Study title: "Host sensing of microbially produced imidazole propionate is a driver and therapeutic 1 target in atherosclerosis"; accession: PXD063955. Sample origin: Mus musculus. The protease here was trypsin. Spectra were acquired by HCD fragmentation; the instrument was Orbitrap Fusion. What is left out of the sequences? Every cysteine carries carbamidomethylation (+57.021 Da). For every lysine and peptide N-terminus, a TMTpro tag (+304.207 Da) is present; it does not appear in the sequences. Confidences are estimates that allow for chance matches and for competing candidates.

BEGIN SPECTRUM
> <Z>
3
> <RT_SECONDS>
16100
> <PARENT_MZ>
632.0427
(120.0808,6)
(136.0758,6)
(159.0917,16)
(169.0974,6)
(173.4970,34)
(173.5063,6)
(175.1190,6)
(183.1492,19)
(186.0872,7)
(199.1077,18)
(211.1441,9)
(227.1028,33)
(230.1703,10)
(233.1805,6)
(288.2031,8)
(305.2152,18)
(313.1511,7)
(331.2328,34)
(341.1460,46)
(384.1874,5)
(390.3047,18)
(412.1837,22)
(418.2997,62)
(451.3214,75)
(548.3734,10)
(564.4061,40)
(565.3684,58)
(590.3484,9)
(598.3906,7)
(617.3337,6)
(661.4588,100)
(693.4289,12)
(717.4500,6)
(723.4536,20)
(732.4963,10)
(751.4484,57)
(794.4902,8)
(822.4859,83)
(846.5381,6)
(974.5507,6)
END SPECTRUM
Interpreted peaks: 451.32: y1 +K | 564.41: y2 +L | 661.46: y3 +P | 331.23: y3++ | 732.50: y4 +A | 846.54: y5 +N | 418.30: b1 +I | 565.37: b2 +F | 751.45: b3 +W | 822.49: b4 +A | 390.30: a1 | 723.45: a3 | 794.49: a4 | 169.10: int AP | 183.15: int PL-CO | 186.09: int NA | 199.11: int PE-CO | 211.14: int PL | 227.10: int PE | 341.15: int PEN | 412.18: int APEN | 120.08: Imm-F | 159.09: Imm-W | 305.22: tag ion
Rank 1: IFWAPENAPLK
Confidence in the match: secure
Theoretical neutral mass: 1893.1010 Da; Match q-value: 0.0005; Species: Mus musculus; Specificity: one end was not made by the enzyme